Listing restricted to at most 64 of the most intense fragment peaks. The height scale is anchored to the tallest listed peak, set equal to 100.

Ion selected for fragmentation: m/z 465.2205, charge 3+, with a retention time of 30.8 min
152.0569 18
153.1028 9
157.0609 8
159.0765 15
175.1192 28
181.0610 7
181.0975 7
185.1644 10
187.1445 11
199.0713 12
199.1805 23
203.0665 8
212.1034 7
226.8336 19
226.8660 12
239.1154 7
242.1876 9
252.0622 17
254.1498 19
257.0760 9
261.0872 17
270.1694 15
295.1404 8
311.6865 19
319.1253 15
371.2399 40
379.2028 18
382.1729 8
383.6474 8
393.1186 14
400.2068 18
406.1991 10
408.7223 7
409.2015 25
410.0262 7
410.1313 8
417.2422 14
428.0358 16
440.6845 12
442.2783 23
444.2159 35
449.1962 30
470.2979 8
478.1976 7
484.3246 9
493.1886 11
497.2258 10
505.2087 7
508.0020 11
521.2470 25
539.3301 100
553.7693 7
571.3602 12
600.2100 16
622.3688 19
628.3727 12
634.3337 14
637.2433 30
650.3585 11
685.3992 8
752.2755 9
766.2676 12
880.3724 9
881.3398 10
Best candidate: no reliable match

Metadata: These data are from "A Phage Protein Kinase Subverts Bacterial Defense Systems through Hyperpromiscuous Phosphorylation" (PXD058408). Species: Escherichia coli. Sample details: material: cells. The protease used was trypsin. Fragmentation: HCD.